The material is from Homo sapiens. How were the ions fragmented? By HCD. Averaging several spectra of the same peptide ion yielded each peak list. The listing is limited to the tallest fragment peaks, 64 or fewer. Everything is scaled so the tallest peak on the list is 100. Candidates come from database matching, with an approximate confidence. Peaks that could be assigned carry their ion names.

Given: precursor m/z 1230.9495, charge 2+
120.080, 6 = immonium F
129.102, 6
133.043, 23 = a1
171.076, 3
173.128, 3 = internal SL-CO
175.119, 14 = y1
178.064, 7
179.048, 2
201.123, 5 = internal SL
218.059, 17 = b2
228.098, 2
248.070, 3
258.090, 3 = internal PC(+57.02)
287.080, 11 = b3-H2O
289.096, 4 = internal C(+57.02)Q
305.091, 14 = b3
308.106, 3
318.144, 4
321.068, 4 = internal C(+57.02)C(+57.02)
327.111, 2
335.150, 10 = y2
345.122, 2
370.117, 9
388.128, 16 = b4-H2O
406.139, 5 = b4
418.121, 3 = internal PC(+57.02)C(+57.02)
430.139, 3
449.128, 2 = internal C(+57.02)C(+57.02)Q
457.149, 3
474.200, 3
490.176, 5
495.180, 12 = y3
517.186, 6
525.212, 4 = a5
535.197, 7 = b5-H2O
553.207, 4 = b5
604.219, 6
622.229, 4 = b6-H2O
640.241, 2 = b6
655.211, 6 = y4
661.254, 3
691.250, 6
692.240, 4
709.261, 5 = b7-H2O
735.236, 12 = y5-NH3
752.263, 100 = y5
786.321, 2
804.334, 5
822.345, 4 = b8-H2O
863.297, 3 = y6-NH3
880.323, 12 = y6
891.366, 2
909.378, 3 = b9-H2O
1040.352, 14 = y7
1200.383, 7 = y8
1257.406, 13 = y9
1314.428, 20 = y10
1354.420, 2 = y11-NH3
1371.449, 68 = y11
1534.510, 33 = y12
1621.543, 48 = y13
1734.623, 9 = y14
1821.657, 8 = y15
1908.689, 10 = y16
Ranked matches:
- C(+57.02)GSTFSSLSYGGGC(+57.02)C(+57.02)QPC(+57.02)C(+57.02)C(+57.02)R, 99%
Mods: carbamidomethylation on C1, carbamidomethylation on C14, carbamidomethylation on C15, carbamidomethylation on C18, carbamidomethylation on C19 and carbamidomethylation on C20 | Chemical formula: C94H145N31O35S6 | Theoretical neutral mass: 2459.8844 Da | Intensity explained: 86% | Bonds covered: 19 of 20 | Stretches of unproven order: C1-G2